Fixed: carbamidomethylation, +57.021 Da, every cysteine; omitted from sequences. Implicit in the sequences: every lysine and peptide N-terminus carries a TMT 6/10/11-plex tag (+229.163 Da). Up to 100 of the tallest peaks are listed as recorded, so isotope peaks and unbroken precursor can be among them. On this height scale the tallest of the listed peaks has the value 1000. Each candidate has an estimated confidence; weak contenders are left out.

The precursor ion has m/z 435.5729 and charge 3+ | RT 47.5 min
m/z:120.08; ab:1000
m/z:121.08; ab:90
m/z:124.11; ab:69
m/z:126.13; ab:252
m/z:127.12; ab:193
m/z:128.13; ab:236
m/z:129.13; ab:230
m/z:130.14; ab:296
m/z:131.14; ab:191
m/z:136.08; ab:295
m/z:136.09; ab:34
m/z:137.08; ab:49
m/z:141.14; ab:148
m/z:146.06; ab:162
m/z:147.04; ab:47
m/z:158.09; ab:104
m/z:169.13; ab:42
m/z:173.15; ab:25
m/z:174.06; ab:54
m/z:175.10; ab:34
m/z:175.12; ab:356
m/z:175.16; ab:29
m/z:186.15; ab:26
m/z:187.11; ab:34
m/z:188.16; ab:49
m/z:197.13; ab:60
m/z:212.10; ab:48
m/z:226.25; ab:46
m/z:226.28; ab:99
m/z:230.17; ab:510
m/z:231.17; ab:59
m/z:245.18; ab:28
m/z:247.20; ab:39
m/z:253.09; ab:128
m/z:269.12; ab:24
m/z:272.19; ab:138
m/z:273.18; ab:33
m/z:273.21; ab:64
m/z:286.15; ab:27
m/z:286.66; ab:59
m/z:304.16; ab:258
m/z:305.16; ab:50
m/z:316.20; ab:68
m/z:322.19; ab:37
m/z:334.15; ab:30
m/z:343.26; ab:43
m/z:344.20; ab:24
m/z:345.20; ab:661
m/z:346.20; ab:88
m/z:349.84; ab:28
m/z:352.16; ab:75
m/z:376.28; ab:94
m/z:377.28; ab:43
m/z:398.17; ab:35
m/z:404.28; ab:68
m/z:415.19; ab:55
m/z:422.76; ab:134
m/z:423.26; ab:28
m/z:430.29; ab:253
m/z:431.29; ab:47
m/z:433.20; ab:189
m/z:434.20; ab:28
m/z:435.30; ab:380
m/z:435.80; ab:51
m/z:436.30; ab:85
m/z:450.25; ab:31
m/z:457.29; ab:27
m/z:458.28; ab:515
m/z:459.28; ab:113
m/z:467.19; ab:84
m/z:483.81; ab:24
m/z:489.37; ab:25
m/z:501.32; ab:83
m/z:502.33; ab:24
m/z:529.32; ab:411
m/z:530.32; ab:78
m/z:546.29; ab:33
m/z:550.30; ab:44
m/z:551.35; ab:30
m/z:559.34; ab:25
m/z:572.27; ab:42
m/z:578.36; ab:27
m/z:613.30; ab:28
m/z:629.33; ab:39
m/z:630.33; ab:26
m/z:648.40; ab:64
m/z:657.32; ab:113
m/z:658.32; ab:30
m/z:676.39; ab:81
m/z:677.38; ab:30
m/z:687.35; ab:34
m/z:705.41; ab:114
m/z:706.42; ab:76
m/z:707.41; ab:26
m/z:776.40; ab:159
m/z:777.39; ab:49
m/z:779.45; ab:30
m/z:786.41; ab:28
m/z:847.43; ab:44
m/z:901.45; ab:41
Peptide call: DLAFEVPER
Certainty: probable, 95%
Calculated mass: 1303.6975 Da; Error: -0.5 ppm; Intensity explained: 61%; Cleavages seen: 6 of 8; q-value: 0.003; Taxon: Homo sapiens; Order taken from the database: E5-P7
Ions assigned: 120.08 immonium F | 345.20 b1 | 458.28 b2 | 230.17 cleaved tag | 529.32 b3 | 175.12 y1 | 130.14 tag reporter | 304.16 y2 | 430.29 a2 | 126.13 tag reporter | 128.13 tag reporter | 129.13 tag reporter | 127.12 tag reporter | 131.14 tag reporter | 776.40 y6 | 459.28 b2 13C | 158.09 y1-NH3 | 121.08 immonium F 13C | 346.20 b1 13C | 501.32 a3 | 676.39 b4 | 530.32 b3 13C | 648.40 a4 | 197.13 VP internal | 231.17 cleaved tag 13C | 305.16 y2 13C | 431.29 a2 13C | 847.43 y7 | 169.13 VP-CO internal | 629.33 y5 | 677.38 b4 13C | 286.15 y2-H2O | 630.33 y5 13C | 502.33 a3 13C

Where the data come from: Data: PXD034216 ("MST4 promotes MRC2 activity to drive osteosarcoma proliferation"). The sample derives from Homo sapiens. The sample: strain: SaOS-2; material: osteosarcoma cells; tmt mix: MST4 overexpression and empty vector control, three replicates each. Enzymatic digestion was performed using trypsin. Instrument: Orbitrap Fusion; fragmentation: HCD.